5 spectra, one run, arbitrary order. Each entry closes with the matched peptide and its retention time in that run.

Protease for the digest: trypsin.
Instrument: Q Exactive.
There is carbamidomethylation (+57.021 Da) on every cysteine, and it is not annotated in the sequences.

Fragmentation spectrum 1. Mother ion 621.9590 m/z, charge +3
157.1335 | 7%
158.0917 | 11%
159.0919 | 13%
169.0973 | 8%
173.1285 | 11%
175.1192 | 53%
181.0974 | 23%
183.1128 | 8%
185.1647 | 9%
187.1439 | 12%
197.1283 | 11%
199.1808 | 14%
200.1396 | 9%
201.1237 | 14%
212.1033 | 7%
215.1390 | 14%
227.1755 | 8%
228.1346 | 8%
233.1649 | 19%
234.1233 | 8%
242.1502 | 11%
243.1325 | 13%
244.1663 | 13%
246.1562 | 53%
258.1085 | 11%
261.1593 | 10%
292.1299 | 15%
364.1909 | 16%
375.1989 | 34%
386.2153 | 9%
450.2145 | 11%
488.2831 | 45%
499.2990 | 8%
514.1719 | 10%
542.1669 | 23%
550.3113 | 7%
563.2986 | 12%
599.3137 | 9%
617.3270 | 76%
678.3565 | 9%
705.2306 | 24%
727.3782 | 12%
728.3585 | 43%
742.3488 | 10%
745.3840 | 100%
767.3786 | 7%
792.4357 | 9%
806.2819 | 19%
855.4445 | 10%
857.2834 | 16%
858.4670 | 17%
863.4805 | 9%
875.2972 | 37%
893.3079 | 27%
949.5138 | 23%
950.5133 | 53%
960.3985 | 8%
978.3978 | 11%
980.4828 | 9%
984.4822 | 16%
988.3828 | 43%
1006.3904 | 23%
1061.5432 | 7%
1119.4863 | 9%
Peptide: DECHYTSLIQELEAR (prob. 0.99)
Peak labels:
158.0917,y1-NH3
173.1285,int. SL-CO
175.1192,y1
183.1128,int. SL-H2O
199.1808,int. LI-CO
201.1237,int. SL
215.1390,int. EL-CO
227.1755,int. LI
242.1502,int. IQ
243.1325,int. EL
246.1562,y2
258.1085,int. QE
364.1909,y6-H2O^2+
375.1989,y3
488.2831,y4
514.1719,a4
542.1669,b4
599.3137,y5-H2O
617.3270,y5
705.2306,b5
727.3782,y6-H2O
728.3585,y6-NH3
745.3840,y6
806.2819,b6
858.4670,y7
875.2972,b7-H2O
893.3079,b7
978.3978,a8
988.3828,b8-H2O
1006.3904,b8
1119.4863,b9
Eluted at 108.7 min

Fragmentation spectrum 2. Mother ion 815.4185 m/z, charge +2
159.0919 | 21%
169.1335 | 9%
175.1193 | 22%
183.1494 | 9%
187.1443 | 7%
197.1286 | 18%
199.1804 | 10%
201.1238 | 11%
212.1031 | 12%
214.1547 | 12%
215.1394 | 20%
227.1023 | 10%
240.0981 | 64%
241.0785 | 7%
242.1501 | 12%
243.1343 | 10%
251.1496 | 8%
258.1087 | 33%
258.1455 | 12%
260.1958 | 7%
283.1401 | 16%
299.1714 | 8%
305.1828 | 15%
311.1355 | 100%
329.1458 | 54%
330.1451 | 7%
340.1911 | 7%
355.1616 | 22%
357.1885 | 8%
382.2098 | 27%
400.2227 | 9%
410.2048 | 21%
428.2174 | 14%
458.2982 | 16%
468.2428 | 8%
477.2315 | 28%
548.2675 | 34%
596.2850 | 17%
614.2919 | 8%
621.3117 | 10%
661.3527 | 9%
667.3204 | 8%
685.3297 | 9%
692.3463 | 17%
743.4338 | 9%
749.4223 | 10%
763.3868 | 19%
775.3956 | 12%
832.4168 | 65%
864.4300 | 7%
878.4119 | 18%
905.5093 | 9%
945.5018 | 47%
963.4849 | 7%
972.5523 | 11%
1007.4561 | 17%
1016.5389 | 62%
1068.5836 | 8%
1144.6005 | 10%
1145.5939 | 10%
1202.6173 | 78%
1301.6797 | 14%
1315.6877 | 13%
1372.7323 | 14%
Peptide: EQAVWALGNIAGDSAK (prob. 0.99)
Peak labels:
159.0919,imm. W
201.1238,y2-NH3
240.0981,b2-H2O
242.1501,int. ALG
258.1087,b2
299.1714,int. QAV
305.1828,y3
311.1355,b3-H2O
329.1458,b3
400.2227,a4
410.2048,b4-H2O
428.2174,b4
477.2315,y5
548.2675,y6
596.2850,b5-H2O
614.2919,b5
661.3527,y7
667.3204,b6-H2O
685.3297,b6
775.3956,y8
832.4168,y9
945.5018,y10
1016.5389,y11
1202.6173,y12
1301.6797,y13
1372.7323,y14
Eluted at 100.1 min

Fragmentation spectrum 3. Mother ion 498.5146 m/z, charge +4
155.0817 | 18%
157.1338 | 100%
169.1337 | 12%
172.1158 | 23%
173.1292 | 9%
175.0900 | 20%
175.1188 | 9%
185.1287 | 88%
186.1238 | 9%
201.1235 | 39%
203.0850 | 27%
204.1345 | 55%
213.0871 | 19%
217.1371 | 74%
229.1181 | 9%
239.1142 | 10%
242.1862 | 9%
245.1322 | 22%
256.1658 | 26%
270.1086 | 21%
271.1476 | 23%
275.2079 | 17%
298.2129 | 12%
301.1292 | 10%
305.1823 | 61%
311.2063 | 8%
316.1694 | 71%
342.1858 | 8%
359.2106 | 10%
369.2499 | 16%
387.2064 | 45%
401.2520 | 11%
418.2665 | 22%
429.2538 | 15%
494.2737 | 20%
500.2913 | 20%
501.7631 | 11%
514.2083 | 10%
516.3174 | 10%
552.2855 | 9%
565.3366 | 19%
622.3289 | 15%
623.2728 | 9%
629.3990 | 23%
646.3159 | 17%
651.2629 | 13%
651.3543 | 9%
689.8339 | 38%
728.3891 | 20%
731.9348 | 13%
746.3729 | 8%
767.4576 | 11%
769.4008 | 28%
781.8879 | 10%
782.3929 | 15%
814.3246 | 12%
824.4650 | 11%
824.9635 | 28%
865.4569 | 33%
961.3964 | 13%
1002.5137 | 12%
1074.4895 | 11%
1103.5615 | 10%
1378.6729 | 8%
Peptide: LAMIAISGMTHHYFLTGK (prob. 0.99)
Peak labels:
157.1338,a2
175.0900,int. AM-CO
185.1287,b2
186.1238,y2-H2O
201.1235,y4-NH3^2+
203.0850,int. AM
204.1345,y2
217.1371,int. MI-CO
239.1142,int. TH
245.1322,int. MI
298.2129,int. IAI
301.1292,int. HY
305.1823,y3
316.1694,b3
387.2064,int. AMIA
418.2665,y4
429.2538,b4
500.2913,b5
501.7631,y8^2+
552.2855,y9^2+
565.3366,y5
646.3159,y11^2+
689.8339,y12^2+
746.3729,y13^2+
781.8879,y14^2+
782.3929,y14^2+ isotope
865.4569,y7
1002.5137,y8
1103.5615,y9
Eluted at 105.1 min

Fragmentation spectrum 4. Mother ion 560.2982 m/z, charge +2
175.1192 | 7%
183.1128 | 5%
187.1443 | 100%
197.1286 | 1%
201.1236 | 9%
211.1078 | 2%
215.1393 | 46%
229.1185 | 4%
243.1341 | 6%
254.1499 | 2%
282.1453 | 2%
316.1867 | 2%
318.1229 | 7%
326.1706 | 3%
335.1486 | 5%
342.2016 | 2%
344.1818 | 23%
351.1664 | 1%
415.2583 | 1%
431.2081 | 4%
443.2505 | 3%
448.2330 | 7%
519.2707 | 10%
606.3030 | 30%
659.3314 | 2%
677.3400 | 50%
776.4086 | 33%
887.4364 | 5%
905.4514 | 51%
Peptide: TLEVASALCR (prob. 0.99)
Peak labels:
175.1192,y1
187.1443,a2
197.1286,b2-H2O
201.1236,int. EV-CO
211.1078,int. EV-H2O
215.1393,b2
229.1185,int. EV
243.1341,int. LE
316.1867,a3
318.1229,y2-NH3
326.1706,b3-H2O
335.1486,y2
342.2016,int. LEV
344.1818,b3
415.2583,a4
431.2081,y3-NH3
443.2505,b4
448.2330,y3
519.2707,y4
606.3030,y5
659.3314,y6-H2O
677.3400,y6
776.4086,y7
887.4364,y8-H2O
905.4514,y8
Eluted at 68.5 min

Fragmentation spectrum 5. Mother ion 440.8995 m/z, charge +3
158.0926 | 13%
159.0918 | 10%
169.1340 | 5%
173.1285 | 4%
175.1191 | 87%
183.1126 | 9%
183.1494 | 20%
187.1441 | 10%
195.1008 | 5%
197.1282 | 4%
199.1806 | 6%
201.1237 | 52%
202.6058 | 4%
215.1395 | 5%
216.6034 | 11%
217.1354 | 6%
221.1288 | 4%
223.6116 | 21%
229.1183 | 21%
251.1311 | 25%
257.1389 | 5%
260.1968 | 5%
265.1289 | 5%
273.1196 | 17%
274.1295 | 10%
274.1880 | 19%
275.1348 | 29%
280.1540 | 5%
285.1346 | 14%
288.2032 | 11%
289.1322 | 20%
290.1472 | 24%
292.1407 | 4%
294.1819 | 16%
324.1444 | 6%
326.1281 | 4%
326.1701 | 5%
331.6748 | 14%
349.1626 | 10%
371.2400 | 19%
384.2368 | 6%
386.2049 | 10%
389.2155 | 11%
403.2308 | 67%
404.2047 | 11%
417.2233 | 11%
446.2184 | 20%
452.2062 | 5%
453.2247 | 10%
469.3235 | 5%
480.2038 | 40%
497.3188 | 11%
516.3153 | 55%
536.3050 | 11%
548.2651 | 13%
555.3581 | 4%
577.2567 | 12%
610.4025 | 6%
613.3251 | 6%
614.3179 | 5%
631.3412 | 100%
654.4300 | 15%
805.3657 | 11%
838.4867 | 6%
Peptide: GPHGMPIDLLDR (prob. 0.99)
Peak labels:
158.0926,y1-NH3
175.1191,y1
201.1237,int. ID-CO
229.1183,int. ID
273.1196,y2-NH3
274.1295,b3-H2O
289.1322,b6^2+
290.1472,y2
292.1407,b3
326.1281,int. HGM
326.1701,int. PID
349.1626,b4
386.2049,y3-NH3
403.2308,y3
452.2062,a5
480.2038,b5
516.3153,y4
577.2567,b6
614.3179,y5-NH3
631.3412,y5
805.3657,b8
Eluted at 88.6 min